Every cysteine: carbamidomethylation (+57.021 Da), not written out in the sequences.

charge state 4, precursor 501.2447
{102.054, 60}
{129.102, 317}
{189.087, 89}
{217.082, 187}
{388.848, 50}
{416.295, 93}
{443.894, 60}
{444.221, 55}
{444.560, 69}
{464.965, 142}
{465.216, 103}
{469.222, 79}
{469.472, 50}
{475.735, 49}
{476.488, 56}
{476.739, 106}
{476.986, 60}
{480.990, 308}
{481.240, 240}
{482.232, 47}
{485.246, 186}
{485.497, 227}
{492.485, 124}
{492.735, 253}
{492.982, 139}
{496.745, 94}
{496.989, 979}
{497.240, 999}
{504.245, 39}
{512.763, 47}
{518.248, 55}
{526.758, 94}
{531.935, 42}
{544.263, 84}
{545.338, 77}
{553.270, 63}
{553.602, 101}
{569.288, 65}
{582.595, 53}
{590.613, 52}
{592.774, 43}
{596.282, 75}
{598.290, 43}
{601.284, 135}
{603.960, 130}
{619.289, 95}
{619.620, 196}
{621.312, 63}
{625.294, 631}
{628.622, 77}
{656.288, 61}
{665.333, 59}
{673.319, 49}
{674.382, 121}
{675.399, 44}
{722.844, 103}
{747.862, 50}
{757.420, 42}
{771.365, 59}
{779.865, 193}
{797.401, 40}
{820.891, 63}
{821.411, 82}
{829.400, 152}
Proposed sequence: KSEVNDKNHEM[+15.9949]EEIRK
Confidence: secure
Mods: oxidation on M11; Molecular formula: C81H136N26O31S; Monoisotopic mass: 2000.9586 Da; Backbone bonds with an ion: 14 of 15; Protein match: Structural maintenance of chromosomes protein 1A (SMC1A, Q14683); Protein's organism: Homo sapiens; Precursor neutral mass: 2000.950 Da
Peak assignments: Imm-E = 102.05; y1-H2O = 129.10; internal SE-CO = 189.09; internal SE = 217.08; y3 = 416.30; y10+++ = 443.89; y15++++ = 469.22; y15++++ M+1 = 469.47; y7++ = 475.74; y11+++ = 482.23; prec-CH4SO++++ = 485.25; prec-CH4SO++++ M+1 = 485.50; prec-H2O++++ = 496.75; prec-NH3++++ = 496.99; prec-NH3++++ M+1 = 497.24; b9-NH3++ = 518.25; b9++ = 526.76; y8++ = 544.26; y4 = 545.34; y13+++ = 553.27; y13+++ M+1 = 553.60; y9-CH4SO++ = 569.29; y9-NH3++ = 592.77; y14+++ = 596.28; y9++ = 601.28; b15+++ = 619.29; b15+++ M+1 = 619.62; y15+++ = 625.29; b6-NH3 = 656.29; y10++ = 665.33; b6 = 673.32; y5 = 674.38; y11++ = 722.84; y12-CH4SO++ = 747.86; y6-CH4SO = 757.42; y12++ = 779.87; y13-CH4SO++ = 797.40; y13-NH3++ = 820.89; y6 = 821.41; y13++ = 829.40

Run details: Taxonomy: Homo sapiens. Enzyme: trypsin. Method used for fragmentation: HCD.